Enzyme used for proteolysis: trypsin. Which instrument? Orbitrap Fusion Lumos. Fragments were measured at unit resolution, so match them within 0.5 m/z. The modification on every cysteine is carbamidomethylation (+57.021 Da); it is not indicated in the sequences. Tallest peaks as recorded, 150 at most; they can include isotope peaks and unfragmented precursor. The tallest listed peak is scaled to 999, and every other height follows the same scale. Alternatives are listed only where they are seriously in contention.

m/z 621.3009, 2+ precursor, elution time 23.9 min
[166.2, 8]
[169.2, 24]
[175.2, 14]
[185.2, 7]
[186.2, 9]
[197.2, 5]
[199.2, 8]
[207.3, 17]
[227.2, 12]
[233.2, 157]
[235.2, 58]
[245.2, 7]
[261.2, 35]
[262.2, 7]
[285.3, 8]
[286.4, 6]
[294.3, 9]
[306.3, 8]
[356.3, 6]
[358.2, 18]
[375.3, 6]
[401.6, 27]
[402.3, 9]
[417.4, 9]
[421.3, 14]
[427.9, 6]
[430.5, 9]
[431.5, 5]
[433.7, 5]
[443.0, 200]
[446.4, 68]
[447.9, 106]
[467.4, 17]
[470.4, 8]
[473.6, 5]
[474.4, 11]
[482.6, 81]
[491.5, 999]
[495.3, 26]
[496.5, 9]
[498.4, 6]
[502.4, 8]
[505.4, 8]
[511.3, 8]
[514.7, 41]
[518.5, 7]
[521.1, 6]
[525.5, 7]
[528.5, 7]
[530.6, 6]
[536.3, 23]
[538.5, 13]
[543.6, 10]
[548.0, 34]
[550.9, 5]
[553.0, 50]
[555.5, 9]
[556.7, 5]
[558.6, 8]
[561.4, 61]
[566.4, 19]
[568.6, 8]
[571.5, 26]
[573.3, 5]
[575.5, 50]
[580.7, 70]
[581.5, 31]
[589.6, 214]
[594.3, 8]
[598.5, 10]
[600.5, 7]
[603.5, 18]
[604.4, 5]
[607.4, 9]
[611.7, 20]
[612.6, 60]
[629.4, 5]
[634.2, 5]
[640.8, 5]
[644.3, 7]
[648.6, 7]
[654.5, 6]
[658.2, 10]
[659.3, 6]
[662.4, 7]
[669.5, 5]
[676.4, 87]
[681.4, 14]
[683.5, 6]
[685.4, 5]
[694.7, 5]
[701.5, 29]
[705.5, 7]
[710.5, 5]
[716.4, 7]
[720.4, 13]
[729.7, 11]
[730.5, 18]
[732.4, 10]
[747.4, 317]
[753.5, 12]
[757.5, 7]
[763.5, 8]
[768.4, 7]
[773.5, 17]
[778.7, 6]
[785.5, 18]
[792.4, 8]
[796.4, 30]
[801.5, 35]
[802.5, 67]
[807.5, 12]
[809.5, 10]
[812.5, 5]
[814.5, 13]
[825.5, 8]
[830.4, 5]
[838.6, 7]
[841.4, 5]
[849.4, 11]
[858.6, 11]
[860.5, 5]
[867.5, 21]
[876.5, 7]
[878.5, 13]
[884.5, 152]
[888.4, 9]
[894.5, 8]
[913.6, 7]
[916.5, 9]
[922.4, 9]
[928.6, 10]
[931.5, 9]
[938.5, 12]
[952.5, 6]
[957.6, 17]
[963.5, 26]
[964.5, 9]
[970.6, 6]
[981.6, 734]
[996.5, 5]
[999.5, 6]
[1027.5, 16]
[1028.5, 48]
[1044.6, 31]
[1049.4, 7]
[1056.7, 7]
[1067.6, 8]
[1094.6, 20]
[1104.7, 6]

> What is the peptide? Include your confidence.
1. M(+15.99)LPHADDAISR (0.99)

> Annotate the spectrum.
y9++: 491.5
y9+: 981.6
y7+: 747.4
y8++: 443.0
a2+: 233.2
y8+: 884.5
y6+: 676.4
y9-H2O++: 482.6
y4+: 446.4
y5+: 561.4
b2+: 261.2
y10++: 548.0
b7+: 796.4
b4+: 495.3
y10+: 1094.6
b4+ 13C: 496.5

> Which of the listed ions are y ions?
y4, y5, y6, y7, y8, y9 and y10.

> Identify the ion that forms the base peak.
m/z 491.5 is assigned as y9++, that is, the last 9 residues (PHADDAISR), charge 2+.

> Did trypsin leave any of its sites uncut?
None.